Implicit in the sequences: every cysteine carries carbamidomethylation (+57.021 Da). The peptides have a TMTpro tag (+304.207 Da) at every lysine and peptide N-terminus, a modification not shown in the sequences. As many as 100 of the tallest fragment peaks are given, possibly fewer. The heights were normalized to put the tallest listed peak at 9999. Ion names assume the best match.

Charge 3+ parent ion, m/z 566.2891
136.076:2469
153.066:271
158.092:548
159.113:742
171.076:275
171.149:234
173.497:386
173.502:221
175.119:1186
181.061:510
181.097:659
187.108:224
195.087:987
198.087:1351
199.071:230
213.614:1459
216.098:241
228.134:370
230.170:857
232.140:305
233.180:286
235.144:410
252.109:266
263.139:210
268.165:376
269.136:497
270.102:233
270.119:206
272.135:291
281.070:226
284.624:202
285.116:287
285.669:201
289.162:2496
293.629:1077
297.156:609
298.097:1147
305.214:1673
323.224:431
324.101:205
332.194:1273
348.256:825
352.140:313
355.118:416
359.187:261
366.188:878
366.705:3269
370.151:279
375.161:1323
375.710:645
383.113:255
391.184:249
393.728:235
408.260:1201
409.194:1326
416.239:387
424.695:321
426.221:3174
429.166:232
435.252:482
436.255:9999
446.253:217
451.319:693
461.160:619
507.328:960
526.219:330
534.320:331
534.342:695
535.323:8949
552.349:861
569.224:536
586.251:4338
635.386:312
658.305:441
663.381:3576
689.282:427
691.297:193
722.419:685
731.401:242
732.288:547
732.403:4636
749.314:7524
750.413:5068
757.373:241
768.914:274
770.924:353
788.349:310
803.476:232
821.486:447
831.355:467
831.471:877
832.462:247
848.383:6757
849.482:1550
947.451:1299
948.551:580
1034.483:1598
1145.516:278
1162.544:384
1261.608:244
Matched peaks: 436.26 [b1]; 535.32 [b2]; 749.31 [y6]; 848.38 [y7]; 750.41 [b4]; 732.40 [b4-H2O]; 586.25 [y5]; 663.38 [b3]; 426.22 [y4]; 289.16 [y3]; 136.08 [immonium Y]; 305.21 [whole tag]; 1034.48 [y9]; 849.48 [b5]; 213.61 [y4++]; 198.09 [int(QS-H2O)]; 409.19 [y4-NH3]; 375.16 [y6++]; 947.45 [y8]; 408.26 [a1]; 175.12 [y1]; 298.10 [int(CH)]; 293.63 [y5++]; 195.09 [int(HG)]; 507.33 [a2]; 831.47 [b5-H2O]; 159.11 [int(SV-CO)]; 722.42 [a4]; 461.16 [int(YCH)]; 948.55 [b6]; 158.09 [y1-NH3]; 732.29 [y6-NH3]; 569.22 [y5-NH3]; 831.36 [y7-NH3]; 821.49 [a5]; 355.12 [int(CHG)]; 235.14 [int(VY-CO)]; 1162.54 [y10]; 228.13 [int(VQ)]; 424.70 [y7++]; 635.39 [a3]; 232.14 [y2]; 272.14 [y3-NH3]; 285.12 [y5-NH3++]; 1145.52 [y10-NH3]; 252.11 [int(HGG)]; 832.46 [b5-NH3]; 1261.61 [y11]; 216.10 [int(QS)]; 270.10 [int(CH-CO)]; 187.11 [int(SV)]; 263.14 [int(VY)]; 324.10 [int(YC)]
Assignment: MVQSVVYCHGGR
Conf.: 0.99
Modified residues: only the fixed ones; Formula: C66[13C]7H118N20[15N]2O20S2; Theoretical neutral mass: 1695.8510 Da; Backbone bonds with an ion: 11 of 11; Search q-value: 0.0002; Protein: Long-chain-fatty-acid--CoA ligase 6 (Acsl6, P33124); Position in protein: 329-340; Protein's organism: Rattus norvegicus; Observed mass: 1695.845 Da; Stretches of unproven order: none

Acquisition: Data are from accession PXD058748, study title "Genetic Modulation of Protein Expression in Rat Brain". Taxon: Rattus norvegicus. The sample: material: whole brain. Peptides were produced with trypsin as the protease. The mass spectrometer used was Orbitrap Fusion, with HCD as the fragmentation method.